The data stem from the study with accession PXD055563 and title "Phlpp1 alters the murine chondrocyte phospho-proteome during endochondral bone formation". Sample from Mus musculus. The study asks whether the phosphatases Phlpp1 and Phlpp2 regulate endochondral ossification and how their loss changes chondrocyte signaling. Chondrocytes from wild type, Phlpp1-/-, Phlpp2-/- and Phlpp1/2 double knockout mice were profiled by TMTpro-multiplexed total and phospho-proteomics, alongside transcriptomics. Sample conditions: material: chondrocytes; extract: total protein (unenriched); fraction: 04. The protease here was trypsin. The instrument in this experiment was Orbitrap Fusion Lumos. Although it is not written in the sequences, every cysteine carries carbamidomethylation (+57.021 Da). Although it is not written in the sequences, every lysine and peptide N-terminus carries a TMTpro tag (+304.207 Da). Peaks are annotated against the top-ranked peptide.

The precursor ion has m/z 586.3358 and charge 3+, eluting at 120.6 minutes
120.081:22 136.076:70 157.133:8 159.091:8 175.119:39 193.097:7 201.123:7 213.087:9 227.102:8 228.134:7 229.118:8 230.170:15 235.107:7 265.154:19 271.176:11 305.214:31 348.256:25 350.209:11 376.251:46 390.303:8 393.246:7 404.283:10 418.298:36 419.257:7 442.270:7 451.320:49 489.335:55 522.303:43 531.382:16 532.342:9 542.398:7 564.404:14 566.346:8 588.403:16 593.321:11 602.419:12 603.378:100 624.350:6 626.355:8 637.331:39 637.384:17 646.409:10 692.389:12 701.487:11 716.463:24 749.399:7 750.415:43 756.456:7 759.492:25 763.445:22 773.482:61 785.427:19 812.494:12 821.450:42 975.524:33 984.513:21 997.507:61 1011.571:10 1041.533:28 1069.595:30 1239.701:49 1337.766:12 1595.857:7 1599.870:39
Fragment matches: Imm-Y 136.076 | y1 175.119 | int(LD-CO) 201.123 | int(LN) 228.134 | int(LD) 229.118 | int(YA) 235.107 | y2-NH3 271.176 | cleaved tag 305.214 | a1 348.256 | b1 376.251 | b2 489.335 | y4 522.303 | b3 603.378 | y5 637.331 | b4 716.463 | y6 750.415 | b5-NH3 756.456 | b5 773.482 | y7 821.450 | y8 984.513 | y9 1041.533
Best candidate: ALNLGYALDYALR
Chance of being right: 0.99
Mods: only the fixed ones | Formula: C75[13C]7H130N18[15N]2O22 | Monoisotopic mass: 1755.9844 Da | Precursor mass error: +0.7 ppm | Matched intensity: 50% | Backbone bonds with an ion: 10 of 12 | Observed mass: 1755.986 Da | Order not shown by the fragments: Y10-L12